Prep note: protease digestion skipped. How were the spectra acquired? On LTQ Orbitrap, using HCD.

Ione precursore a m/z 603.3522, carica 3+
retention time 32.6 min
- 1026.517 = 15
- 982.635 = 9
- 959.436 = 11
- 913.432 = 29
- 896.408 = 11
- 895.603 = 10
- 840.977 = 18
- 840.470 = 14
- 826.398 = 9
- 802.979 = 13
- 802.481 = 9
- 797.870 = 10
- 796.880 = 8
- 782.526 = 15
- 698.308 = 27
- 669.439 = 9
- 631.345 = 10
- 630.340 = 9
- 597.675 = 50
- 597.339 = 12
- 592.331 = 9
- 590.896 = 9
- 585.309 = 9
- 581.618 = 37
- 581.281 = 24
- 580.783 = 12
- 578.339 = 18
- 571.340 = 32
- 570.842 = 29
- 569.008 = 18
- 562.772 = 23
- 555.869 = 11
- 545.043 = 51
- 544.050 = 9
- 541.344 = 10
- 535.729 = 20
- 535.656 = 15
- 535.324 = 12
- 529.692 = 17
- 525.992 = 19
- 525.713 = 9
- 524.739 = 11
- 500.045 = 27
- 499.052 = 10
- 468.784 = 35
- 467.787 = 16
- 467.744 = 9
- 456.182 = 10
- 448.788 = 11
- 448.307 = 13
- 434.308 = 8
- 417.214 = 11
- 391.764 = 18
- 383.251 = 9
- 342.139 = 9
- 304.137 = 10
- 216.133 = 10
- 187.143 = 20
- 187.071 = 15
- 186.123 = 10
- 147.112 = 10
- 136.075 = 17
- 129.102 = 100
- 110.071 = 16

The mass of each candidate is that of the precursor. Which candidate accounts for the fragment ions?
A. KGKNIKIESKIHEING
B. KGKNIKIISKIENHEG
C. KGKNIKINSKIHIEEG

KGKNIKIISKIENHEG, option B. Ion types: b and y; matched: 7 for A, 17 for B and 9 for C.

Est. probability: 0.99
Matched peaks: precursor-NH3+++ 597.675; y8 913.432; y6 698.308; b7++ 391.764; y15++ isotope 840.977; imm. H 110.071; b7 782.526; y2-H2O 187.071; y9 1026.517; y15++ 840.470; b8++ 448.307; b14++ isotope 802.979; precursor-H2O+++ 597.339; b10++ 555.869; y8-NH3 896.408; b2 186.123; y4 456.182; b8 895.603; b5 541.344; b6 669.439; y3 342.139; y7 826.398; b7-NH3++ 383.251; b9 982.635; b14++ 802.481